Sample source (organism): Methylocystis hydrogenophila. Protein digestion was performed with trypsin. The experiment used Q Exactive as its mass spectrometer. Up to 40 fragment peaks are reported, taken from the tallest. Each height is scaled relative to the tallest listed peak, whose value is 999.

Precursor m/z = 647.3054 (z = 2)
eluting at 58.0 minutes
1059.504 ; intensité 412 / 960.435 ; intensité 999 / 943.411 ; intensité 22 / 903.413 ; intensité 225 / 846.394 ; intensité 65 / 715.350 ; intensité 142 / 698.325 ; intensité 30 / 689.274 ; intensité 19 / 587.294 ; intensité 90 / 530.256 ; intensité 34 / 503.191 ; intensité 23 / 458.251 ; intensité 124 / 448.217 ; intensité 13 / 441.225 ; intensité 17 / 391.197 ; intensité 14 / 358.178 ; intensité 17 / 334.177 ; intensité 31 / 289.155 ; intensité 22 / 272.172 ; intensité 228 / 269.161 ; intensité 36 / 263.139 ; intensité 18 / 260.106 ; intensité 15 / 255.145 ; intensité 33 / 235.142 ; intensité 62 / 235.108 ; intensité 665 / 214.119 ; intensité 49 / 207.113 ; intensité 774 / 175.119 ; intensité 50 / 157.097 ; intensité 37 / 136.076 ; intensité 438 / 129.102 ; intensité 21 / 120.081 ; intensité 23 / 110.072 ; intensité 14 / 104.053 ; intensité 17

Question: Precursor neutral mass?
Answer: 1292.596 Da, which is the difference m/z − 1.00728 multiplied by 2.

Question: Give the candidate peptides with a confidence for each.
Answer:
- AYVGGMQEWPR (0.99)

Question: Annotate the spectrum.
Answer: 960.435 is y(8), 207.113 is a(2), 235.108 is b(2), 136.076 is imm. Y, 1059.504 is y(9), 272.172 is y(2), 903.413 is y(7), 715.350 is y(5), 458.251 is y(3), 587.294 is y(4), 846.394 is y(6), 235.142 is internal YV-CO, 175.119 is y(1), 214.119 is internal VGG, 157.097 is internal VG, 530.256 is y(9)++, 255.145 is y(2)-NH3, 334.177 is b(3), 698.325 is y(5)-NH3, 943.411 is y(8)-NH3, 129.102 is internal VG-CO, 263.139 is internal YV, 441.225 is y(3)-NH3, 104.053 is imm. M, 358.178 is y(5)++, 260.106 is internal MQ, 391.197 is b(4), 448.217 is b(5)